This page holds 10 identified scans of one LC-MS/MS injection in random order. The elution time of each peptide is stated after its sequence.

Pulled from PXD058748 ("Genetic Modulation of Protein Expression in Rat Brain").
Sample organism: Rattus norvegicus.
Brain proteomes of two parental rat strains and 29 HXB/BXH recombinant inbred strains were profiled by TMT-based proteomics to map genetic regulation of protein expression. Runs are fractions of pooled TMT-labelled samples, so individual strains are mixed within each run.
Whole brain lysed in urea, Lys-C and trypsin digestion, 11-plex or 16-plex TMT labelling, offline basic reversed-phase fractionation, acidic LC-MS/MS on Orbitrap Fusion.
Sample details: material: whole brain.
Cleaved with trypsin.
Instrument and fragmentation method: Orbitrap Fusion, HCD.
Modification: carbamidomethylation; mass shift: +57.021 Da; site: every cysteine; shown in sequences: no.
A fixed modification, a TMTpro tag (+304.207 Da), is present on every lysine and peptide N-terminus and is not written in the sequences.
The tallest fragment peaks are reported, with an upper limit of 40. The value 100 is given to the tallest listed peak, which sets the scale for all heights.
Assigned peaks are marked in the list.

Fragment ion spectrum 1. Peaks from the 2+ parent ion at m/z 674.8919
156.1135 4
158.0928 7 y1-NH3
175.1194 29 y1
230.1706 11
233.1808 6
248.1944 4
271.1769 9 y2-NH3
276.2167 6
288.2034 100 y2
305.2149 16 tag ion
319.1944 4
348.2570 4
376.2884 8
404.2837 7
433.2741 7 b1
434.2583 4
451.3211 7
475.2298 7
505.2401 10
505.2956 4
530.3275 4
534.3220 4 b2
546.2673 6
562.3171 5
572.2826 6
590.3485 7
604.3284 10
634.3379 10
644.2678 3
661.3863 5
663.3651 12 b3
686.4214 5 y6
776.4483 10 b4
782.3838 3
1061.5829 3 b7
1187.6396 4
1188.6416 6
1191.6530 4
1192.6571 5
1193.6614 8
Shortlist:
#1 QTELVADLR	0.99
Elution time: 85.1 minutes

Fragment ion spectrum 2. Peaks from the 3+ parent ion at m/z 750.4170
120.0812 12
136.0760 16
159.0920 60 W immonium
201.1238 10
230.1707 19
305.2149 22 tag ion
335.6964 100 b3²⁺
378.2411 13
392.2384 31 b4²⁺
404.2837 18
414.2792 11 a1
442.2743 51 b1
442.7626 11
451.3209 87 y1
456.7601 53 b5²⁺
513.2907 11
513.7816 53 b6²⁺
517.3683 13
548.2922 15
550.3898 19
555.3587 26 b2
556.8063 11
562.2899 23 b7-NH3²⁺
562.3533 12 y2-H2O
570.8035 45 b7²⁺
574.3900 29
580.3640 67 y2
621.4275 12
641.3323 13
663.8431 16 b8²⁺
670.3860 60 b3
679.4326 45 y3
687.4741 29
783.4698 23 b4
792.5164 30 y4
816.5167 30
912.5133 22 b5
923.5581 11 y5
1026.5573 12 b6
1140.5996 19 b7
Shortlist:
#1 HLDLENNWMLVEK	0.99
Elution time: 104.0 minutes

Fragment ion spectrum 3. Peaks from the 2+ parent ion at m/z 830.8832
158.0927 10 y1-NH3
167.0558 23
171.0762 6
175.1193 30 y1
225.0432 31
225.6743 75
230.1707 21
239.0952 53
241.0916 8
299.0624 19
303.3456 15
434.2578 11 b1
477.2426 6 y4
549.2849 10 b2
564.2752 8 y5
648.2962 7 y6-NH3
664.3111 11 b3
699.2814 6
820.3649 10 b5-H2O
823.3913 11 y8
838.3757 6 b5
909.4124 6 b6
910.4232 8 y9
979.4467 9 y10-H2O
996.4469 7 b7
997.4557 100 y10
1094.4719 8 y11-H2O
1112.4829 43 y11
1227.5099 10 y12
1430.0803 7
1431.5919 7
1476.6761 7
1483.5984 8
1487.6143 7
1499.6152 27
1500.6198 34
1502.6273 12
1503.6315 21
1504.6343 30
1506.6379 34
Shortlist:
#1 EDDSSASTSQSSR	0.99
Elution time: 15.8 minutes

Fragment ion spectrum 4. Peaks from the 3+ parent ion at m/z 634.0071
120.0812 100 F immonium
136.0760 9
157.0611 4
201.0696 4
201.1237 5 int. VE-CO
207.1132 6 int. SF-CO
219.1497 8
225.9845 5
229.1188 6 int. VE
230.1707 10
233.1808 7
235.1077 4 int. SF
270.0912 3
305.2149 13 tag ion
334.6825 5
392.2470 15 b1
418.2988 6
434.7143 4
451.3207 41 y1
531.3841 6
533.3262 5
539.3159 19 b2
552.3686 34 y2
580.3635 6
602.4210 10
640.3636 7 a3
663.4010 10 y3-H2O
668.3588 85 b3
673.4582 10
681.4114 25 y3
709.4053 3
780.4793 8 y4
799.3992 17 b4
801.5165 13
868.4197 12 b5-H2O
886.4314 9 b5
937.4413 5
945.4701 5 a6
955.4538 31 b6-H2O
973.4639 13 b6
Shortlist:
#1 SFEMSSFVETK	0.99
Elution time: 102.6 minutes

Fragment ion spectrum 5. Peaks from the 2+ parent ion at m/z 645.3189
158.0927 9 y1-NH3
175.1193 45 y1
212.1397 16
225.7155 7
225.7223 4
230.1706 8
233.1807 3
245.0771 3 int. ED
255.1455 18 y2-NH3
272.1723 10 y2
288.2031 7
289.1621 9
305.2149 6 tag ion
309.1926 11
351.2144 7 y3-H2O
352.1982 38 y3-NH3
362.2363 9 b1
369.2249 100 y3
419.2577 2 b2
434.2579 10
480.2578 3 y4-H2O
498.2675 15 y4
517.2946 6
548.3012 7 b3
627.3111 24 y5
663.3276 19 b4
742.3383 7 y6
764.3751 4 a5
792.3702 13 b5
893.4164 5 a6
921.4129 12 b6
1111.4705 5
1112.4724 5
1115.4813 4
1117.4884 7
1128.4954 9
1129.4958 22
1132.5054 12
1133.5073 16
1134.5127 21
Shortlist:
#1 GGEDEEPPR	0.99
Elution time: 26.8 minutes

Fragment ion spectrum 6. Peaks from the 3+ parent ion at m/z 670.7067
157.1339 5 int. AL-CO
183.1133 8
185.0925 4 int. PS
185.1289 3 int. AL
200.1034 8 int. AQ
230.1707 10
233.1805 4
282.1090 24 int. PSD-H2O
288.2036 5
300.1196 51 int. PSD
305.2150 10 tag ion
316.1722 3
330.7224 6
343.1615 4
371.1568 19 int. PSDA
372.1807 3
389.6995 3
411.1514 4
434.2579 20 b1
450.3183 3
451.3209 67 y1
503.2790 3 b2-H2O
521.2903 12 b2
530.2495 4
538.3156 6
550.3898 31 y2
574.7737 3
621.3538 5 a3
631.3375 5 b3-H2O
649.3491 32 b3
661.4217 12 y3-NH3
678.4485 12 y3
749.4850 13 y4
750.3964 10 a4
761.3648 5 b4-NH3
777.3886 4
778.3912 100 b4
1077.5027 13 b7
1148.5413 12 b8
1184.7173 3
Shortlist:
#1 ESQEPSDALAQVK	0.99
Elution time: 91.4 minutes

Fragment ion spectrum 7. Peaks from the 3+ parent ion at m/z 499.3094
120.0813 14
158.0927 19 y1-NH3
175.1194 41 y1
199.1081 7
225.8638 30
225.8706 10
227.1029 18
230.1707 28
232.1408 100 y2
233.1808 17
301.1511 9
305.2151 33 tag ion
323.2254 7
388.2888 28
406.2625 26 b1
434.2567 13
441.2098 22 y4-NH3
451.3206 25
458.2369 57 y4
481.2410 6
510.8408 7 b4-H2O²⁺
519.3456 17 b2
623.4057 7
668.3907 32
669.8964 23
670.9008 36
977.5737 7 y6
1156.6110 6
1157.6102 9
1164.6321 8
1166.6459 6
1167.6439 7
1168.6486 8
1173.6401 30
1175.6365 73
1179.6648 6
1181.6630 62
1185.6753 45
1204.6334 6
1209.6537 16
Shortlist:
#1 TISKPEGR	0.98
Elution time: 52.1 minutes

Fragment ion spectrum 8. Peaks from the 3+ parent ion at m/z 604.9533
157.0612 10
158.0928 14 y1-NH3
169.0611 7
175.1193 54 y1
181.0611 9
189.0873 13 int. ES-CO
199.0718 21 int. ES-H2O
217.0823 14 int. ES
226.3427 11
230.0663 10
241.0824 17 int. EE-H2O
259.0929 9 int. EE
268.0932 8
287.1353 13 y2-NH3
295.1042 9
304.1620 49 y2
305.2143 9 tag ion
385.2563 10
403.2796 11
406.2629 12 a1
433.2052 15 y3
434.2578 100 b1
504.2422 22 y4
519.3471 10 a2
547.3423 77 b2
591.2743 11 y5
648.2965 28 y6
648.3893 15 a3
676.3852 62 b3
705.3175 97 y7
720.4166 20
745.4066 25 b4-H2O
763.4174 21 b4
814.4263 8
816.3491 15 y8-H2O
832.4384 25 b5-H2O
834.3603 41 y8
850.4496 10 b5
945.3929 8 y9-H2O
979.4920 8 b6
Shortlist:
#1 ELESSEEGGSAEER	0.99
Elution time: 40.7 minutes

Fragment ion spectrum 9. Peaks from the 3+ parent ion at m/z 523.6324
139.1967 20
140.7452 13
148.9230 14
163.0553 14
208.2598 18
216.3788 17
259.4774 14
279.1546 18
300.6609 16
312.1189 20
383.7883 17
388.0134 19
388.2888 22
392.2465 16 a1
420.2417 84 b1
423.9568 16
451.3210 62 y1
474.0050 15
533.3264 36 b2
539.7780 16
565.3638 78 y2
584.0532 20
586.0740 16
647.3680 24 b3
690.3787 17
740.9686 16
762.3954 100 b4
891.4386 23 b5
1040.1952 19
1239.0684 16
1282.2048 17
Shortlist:
#1 DLNDEINK	0.99
Elution time: 80.4 minutes

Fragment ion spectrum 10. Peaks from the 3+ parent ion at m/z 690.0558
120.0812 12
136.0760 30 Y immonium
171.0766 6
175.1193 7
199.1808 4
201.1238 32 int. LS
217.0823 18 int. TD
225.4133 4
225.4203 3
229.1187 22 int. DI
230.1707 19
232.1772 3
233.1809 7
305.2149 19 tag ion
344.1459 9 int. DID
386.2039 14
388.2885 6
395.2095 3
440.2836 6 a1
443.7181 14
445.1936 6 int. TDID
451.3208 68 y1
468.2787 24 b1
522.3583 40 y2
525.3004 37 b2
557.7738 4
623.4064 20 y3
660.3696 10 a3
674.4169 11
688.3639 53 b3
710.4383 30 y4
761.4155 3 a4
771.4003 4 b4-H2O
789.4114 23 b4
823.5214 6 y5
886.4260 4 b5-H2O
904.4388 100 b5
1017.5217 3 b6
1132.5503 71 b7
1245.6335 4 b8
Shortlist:
#1 YGYTDIDLLSTAK	0.99
Elution time: 105.2 minutes